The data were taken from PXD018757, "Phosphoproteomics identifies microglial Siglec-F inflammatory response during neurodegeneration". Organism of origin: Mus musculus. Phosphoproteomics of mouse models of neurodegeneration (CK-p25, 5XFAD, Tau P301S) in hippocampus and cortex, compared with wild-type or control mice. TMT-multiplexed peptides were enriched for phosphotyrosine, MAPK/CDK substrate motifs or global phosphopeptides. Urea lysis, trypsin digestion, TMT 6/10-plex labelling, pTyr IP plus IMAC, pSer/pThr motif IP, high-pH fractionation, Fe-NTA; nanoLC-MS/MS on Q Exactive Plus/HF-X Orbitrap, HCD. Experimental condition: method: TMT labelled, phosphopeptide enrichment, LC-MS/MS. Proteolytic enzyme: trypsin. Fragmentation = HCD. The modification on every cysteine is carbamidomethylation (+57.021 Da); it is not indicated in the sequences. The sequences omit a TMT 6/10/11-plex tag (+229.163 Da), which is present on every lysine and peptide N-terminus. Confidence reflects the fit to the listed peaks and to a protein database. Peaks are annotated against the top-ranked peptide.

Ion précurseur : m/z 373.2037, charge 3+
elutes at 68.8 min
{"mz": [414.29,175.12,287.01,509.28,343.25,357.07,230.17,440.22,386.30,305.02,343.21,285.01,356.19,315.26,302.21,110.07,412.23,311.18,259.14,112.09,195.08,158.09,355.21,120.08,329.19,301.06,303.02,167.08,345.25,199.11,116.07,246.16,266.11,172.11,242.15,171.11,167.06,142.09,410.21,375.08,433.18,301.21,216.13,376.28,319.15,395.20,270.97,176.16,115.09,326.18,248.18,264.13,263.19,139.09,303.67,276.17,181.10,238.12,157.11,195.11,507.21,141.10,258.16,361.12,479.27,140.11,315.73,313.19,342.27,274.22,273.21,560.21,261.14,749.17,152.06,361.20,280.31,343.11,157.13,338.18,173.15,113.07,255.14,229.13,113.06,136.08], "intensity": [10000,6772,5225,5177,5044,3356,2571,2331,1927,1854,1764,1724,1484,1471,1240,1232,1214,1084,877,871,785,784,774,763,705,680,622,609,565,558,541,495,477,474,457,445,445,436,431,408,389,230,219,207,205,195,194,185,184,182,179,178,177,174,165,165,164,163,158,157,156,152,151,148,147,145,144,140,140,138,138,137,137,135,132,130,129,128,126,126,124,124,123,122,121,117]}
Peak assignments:
112.09,imm(R-NH3)
157.11,y1-H2O
158.09,y1-NH3
172.11,y3^2
175.12,y1
195.11,internal PP
229.13,y2-NH3
230.17,whole tag
246.16,y2
255.14,y5-H3PO4^2
303.67,y6-H3PO4^2
315.26,a1
326.18,y3-NH3
343.21,y3
343.25,b1
386.30,a2
412.23,y4-H3PO4
414.29,b2
509.28,y5-H3PO4
Proposed peptide: LAPPS(+79.97)PAR
Conf.: 0.99
Elemental formula: C44[13C]4H82N12[15N]O15P | Cleavages seen: 5 of 7 | Taxon: Mus musculus | Neutral mass: 1116.589 Da | Stretches of unproven order: P3-S5